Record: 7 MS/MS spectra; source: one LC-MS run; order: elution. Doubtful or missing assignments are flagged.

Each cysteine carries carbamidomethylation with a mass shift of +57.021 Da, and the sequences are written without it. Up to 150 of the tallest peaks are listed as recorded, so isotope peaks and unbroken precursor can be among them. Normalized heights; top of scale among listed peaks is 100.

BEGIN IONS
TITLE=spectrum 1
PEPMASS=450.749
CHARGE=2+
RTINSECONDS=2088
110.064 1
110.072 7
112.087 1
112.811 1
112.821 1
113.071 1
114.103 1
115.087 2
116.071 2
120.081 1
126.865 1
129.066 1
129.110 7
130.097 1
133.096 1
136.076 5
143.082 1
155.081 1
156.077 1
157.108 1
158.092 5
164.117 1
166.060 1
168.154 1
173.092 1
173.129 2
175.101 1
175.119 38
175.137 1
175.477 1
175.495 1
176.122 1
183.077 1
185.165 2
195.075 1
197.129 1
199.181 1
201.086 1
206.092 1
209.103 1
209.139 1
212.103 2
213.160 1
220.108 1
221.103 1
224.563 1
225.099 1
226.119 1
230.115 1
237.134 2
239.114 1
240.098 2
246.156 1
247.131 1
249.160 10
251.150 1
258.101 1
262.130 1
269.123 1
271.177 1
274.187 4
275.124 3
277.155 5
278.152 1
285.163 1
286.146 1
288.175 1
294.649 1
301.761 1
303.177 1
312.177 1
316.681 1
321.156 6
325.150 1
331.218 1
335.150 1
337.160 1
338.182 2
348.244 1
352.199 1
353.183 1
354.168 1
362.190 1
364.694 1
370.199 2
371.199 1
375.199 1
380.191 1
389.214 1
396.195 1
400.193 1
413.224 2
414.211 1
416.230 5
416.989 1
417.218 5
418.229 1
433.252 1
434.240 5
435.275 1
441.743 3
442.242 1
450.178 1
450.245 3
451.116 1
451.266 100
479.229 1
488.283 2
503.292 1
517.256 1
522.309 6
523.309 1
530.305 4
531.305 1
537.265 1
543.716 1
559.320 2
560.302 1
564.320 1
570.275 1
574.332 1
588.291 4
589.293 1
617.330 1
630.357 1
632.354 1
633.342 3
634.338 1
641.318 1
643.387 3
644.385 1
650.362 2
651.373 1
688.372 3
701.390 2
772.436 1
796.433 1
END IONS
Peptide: QELLNQR - 0.95
Formula: C37H65N13O13 | Bonds covered: 6 of 6
Fragment matches: R-NH3 immonium 112.087, y(1)-H2O 157.108, y(1)-NH3 158.092, y(1) 175.119, a(2) 230.115, b(2)-H2O 240.098, y(2) 303.177, b(3)-H2O 353.183, b(3)-NH3 354.168, y(3)-NH3 400.193, y(3) 417.218, p-H2O^2 441.743, p-H2O^2+i 442.242, y(4) 530.305, y(4)+i 531.305, y(5) 643.387, y(5)+i 644.385, y(6) 772.436

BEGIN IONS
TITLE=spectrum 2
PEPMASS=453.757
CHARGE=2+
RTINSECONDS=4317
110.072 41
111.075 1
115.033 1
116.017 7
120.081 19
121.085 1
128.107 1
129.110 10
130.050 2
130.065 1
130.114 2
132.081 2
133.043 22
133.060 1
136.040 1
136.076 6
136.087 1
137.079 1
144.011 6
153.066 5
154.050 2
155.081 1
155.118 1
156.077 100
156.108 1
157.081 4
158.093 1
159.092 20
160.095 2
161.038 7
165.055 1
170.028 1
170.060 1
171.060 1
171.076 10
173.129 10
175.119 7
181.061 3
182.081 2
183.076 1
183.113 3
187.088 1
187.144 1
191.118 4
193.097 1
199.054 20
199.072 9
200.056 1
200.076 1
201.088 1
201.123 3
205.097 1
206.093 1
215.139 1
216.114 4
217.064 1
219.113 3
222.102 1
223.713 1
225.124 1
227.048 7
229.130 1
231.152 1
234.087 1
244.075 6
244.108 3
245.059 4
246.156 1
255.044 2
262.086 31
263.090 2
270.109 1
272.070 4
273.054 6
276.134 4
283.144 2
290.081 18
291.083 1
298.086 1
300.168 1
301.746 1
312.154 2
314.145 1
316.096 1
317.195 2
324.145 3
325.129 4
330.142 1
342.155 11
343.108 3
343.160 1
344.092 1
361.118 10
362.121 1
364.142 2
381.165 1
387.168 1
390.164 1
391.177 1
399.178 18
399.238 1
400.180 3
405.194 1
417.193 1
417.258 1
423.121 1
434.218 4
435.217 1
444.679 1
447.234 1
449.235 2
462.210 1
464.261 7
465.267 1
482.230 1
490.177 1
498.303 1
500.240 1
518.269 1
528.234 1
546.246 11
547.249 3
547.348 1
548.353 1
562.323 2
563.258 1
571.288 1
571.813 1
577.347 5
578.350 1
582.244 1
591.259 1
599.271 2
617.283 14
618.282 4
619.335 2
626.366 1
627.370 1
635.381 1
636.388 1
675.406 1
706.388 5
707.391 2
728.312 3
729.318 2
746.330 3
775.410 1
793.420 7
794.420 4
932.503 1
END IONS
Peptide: LSEIFAAR - 0.90
Formula: C41H67N11O12 | Bonds covered: 7 of 7
Fragment matches: F immonium 120.081, F immonium+i 121.085, y(1)-NH3 158.093, a(2) 173.129, y(1) 175.119, b(2)-H2O 183.113, b(2) 201.123, y(2)-NH3 229.130, y(2) 246.156, y(3)-NH3 300.168, b(3)-H2O 312.154, y(3) 317.195, y(4)-NH3 447.234, y(4) 464.261, y(4)+i 465.267, y(5) 577.347, y(5)+i 578.350, y(6) 706.388, y(6)+i 707.391, y(7)-H2O 775.410, y(7) 793.420, y(7)+i 794.420

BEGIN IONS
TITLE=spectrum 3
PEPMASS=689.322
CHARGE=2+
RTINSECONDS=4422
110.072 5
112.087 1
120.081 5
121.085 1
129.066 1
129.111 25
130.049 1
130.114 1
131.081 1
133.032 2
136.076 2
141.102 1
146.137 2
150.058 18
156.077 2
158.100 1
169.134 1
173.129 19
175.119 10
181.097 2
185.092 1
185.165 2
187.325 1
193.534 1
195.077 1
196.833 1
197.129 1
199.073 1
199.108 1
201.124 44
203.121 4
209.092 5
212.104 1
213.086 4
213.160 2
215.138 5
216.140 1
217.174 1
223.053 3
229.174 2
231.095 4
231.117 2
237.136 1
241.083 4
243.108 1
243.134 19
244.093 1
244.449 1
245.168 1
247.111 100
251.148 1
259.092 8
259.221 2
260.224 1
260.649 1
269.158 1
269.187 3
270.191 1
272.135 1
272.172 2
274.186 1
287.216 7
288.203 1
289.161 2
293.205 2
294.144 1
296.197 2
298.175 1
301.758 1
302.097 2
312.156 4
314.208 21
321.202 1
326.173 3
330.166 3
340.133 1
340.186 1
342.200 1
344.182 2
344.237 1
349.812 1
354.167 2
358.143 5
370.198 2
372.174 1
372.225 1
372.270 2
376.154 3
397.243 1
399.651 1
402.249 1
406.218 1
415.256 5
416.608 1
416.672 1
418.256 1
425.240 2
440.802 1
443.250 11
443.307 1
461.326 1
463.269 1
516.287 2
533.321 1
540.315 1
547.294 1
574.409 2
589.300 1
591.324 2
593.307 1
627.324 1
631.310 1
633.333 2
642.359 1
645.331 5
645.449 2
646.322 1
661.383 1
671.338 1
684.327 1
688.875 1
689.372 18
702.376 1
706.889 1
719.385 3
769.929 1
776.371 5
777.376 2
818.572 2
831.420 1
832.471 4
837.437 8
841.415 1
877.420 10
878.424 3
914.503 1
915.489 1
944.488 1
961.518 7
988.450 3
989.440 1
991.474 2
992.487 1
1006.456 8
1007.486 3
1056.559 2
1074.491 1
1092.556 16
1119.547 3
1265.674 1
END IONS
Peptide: EEIETMENLNR - 0.90
Formula: C55H92N16O23S | Bonds covered: 9 of 10
Fragment matches: R-NH3 immonium 112.087, y(1) 175.119, a(2) 231.095, b(2)-H2O 241.083, b(2) 259.092, y(2)-NH3 272.135, y(2) 289.161, a(3) 344.182, b(3)-H2O 354.167, b(3) 372.174, y(3) 402.249, y(4) 516.287, y(5)-H2O 627.324, y(5) 645.331, y(6) 776.371, y(6)+i 777.376, y(7) 877.420, y(7)+i 878.424, y(8)-H2O 988.450, y(8)-NH3 989.440, y(8) 1006.456, y(9) 1119.547

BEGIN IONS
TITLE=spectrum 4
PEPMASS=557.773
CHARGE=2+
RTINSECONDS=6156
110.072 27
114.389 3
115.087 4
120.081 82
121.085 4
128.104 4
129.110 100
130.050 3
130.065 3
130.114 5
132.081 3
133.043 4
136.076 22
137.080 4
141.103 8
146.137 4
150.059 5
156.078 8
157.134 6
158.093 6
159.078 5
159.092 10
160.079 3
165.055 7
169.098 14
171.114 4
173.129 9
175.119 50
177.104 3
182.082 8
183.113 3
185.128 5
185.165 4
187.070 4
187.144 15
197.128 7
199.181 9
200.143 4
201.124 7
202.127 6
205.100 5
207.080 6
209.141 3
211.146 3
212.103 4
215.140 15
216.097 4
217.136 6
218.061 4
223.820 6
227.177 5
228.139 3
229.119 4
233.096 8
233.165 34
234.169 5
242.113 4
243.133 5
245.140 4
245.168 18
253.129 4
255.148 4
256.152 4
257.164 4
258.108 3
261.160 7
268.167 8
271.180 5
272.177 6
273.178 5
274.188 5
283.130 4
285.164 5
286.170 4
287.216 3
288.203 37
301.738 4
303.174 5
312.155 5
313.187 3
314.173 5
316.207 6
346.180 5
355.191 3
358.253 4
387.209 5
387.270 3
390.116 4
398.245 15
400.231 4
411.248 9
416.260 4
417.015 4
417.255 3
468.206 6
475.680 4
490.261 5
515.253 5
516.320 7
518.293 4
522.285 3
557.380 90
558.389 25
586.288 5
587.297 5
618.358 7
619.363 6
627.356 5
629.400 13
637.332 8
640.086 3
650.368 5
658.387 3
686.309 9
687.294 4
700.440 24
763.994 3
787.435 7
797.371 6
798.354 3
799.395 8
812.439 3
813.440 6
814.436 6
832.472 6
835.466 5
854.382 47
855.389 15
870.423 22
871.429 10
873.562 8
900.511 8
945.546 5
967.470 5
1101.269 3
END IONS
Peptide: FLGCFSDLR - 0.99
Formula: C50H75N13O14S | Bonds covered: 6 of 8
Fragment matches: F immonium 120.081, F immonium+i 121.085, C(cam) immonium 133.043, y(1)-NH3 158.093, y(1) 175.119, a(2) 233.165, a(2)+i 234.169, b(2) 261.160, y(2)-NH3 271.180, y(2) 288.203, y(4) 490.261, y(5) 637.332, y(7) 854.382, y(7)+i 855.389, y(8) 967.470

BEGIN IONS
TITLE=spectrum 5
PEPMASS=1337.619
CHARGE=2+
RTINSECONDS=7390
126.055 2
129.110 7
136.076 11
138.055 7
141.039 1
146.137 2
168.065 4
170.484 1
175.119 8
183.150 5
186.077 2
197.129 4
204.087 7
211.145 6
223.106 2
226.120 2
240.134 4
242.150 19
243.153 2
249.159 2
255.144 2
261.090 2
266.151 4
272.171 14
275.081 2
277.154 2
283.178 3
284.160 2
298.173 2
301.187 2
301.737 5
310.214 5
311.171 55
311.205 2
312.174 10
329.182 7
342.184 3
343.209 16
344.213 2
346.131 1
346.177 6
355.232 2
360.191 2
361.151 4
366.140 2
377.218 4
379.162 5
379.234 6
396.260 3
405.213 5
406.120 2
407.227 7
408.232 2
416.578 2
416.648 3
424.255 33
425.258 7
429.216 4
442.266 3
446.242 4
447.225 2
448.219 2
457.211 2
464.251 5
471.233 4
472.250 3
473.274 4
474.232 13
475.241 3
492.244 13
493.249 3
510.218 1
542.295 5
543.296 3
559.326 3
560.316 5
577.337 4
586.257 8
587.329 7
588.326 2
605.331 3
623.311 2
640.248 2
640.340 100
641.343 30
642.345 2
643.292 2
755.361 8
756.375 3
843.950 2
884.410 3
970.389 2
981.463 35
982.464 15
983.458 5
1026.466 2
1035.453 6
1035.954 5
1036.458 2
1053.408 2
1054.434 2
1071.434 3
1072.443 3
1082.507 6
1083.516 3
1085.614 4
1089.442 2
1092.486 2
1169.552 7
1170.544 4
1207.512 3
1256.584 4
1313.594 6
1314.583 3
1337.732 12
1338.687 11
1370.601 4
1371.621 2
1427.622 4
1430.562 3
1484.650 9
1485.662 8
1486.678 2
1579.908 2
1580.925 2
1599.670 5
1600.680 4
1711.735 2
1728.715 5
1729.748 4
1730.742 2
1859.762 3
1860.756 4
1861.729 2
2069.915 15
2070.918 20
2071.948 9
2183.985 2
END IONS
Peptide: GAIYSIPIMEDGGGGSSTPEDPAEAPR - 0.99
Formula: C113H176N30O43S | Bonds covered: 22 of 26
Fragment matches: Y immonium 136.076, y(1) 175.119, int. IP-CO 183.150, int. IP 211.145, b(3) 242.150, b(3)+i 243.153, int. IY-CO 249.159, y(2)-NH3 255.144, int. ME 261.090, y(2) 272.171, int. IY 277.154, int. SIP 298.173, int. PIM 342.184, y(3) 343.209, y(3)+i 344.213, a(4) 377.218, b(4) 405.213, a(5) 464.251, y(4) 472.250, b(5)-H2O 474.232, b(5) 492.244, b(5)+i 493.249, int. PEDPA 510.218, a(6) 577.337, int. PIMED 586.257, b(6) 605.331, y(6)-NH3 623.311, y(6) 640.340, y(6)+i 641.343, y(6)+2i 642.345, y(7) 755.361, y(8) 884.410, y(9) 981.463, y(9)+i 982.464, y(21)-H2O^2 1026.466, y(21)^2 1035.453, y(21)^2+i 1035.954, y(21)^2+2i 1036.458, y(10) 1082.507, y(10)+i 1083.516, y(11) 1169.552, y(12) 1256.584, y(13) 1313.594, y(14) 1370.601, y(15) 1427.622, y(16) 1484.650, y(16)+i 1485.662, y(16)+2i 1486.678, y(17) 1599.670, y(17)+i 1600.680, y(18) 1728.715, y(19) 1859.762, y(19)+i 1860.756, y(21) 2069.915, y(21)+i 2070.918

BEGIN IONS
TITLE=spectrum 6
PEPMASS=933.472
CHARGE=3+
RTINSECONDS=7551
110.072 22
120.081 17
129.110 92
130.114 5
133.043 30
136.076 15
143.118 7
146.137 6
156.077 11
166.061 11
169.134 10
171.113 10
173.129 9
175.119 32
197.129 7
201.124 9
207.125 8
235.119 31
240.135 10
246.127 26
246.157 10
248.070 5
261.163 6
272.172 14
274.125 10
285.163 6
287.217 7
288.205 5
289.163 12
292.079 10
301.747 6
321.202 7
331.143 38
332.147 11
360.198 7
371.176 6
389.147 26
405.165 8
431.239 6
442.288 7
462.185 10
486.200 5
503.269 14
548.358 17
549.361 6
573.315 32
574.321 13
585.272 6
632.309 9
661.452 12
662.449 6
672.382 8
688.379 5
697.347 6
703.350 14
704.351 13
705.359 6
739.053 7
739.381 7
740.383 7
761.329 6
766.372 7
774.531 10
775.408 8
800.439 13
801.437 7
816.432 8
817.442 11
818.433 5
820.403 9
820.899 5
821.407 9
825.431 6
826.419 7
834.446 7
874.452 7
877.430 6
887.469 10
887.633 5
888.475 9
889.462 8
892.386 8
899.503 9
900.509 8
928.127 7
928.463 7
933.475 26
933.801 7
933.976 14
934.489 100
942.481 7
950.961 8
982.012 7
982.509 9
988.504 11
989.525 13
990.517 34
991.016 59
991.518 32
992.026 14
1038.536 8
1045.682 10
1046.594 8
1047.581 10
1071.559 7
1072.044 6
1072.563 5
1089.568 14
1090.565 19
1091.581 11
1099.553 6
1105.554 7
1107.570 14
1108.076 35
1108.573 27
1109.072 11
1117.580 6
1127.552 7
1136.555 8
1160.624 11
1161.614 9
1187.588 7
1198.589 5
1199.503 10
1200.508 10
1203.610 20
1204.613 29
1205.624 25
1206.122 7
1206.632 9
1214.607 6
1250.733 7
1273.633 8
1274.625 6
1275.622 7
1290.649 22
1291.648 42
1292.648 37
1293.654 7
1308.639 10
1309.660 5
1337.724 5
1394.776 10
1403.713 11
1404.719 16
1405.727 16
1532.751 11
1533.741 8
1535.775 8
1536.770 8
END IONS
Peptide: CLDPVPHPINFGGPHNFVQVPGFPR - 0.99
Formula: C130H188N36O32S | Bonds covered: 14 of 24
Fragment matches: H immonium 110.072, F immonium 120.081, a(1) 133.043, y(1) 175.119, a(2) 246.127, y(2) 272.172, b(2) 274.125, b(3) 389.147, int. PVPH 431.239, b(4) 486.200, y(5) 573.315, y(5)+i 574.321, b(5) 585.272, y(6) 672.382, y(7) 800.439, y(7)+i 801.437, y(8) 899.503, y(8)+i 900.509, p^3 933.475, p^3+i 933.801, y(18)-NH3^2 982.012, y(18)-NH3^2+i 982.509, y(18)^2 990.517, y(18)^2+i 991.016, y(18)^2+2i 991.518, y(18)^2+3i 992.026, y(9) 1046.594, y(20)^2 1107.570, y(20)^2+i 1108.076, y(20)^2+2i 1108.573, y(20)^2+3i 1109.072, y(10) 1160.624, b(11) 1290.649

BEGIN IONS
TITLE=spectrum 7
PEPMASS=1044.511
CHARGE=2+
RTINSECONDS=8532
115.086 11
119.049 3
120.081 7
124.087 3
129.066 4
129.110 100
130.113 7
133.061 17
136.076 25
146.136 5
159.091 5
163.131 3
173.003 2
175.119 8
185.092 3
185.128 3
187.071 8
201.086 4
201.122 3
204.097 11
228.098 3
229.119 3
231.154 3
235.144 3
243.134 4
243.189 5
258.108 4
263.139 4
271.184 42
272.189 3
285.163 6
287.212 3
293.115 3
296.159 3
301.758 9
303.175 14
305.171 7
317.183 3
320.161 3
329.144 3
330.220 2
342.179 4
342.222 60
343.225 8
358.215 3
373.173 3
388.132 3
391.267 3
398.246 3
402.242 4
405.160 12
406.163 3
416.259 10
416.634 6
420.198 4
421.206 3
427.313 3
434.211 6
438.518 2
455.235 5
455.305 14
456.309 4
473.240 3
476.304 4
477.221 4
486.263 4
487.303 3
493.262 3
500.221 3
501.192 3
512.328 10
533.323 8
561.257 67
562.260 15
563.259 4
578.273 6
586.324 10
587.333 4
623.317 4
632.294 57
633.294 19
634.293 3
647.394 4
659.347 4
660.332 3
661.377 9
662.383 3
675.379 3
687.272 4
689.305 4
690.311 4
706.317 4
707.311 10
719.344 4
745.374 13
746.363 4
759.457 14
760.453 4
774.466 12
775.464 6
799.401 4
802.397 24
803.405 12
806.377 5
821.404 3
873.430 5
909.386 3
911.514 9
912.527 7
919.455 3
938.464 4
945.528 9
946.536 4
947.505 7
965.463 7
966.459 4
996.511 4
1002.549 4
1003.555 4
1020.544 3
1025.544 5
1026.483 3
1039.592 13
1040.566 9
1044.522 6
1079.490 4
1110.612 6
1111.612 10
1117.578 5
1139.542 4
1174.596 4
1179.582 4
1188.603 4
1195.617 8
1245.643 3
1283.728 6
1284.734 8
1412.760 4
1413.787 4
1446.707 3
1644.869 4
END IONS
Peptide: none found

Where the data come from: The sample was obtained from Homo sapiens. Sample details: material: brain tissue, entorhinal cortex; clinical group: Alzheimer's disease (Braak stage III-IV); extract: NAS-d3 chemical acetylation, unenriched peptides (global proteome and acetylome). The digest was prepared with trypsin. Which instrument and fragmentation? Q Exactive HF and HCD.